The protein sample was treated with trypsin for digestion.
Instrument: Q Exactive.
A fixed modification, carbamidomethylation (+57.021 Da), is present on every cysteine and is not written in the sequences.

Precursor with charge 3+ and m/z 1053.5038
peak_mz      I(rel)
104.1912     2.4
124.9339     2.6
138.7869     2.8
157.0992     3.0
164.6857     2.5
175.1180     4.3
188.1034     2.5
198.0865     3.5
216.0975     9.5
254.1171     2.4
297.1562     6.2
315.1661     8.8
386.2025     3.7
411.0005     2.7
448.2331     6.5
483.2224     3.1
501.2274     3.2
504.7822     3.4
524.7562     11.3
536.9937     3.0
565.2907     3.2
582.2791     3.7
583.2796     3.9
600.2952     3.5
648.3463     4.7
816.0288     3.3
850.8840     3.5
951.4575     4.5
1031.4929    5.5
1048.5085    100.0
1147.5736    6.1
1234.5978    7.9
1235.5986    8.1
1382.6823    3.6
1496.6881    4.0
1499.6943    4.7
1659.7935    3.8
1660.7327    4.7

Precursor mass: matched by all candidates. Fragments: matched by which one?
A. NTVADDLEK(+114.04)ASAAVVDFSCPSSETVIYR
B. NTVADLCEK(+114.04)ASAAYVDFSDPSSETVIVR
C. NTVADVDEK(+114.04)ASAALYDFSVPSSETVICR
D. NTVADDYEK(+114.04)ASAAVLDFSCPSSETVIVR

NTVADVDEK(+114.04)ASAALYDFSVPSSETVICR, listed as C. b and y ions with a match: 6 for A, 5 for B, 14 for C and 8 for D.

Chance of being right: 0.99
Fragment matches: {"1048.5085": "y(9)", "524.7562": "y(9)^2", "216.0975": "b(2)", "315.1661": "b(3)", "1235.5986": "y(11) iso1", "1234.5978": "y(11)", "448.2331": "y(3)", "297.1562": "b(3)-H2O", "1147.5736": "y(10)", "1031.4929": "y(9)-NH3", "648.3463": "y(5)", "951.4575": "y(8)", "175.1180": "y(1)", "1496.6881": "y(13)", "583.2796": "b(6)-NH3", "386.2025": "b(4)", "582.2791": "b(6)-H2O", "600.2952": "b(6)", "198.0865": "b(2)-H2O", "501.2274": "b(5)", "565.2907": "y(10)-H2O^2", "483.2224": "b(5)-H2O", "188.1034": "a(2)"}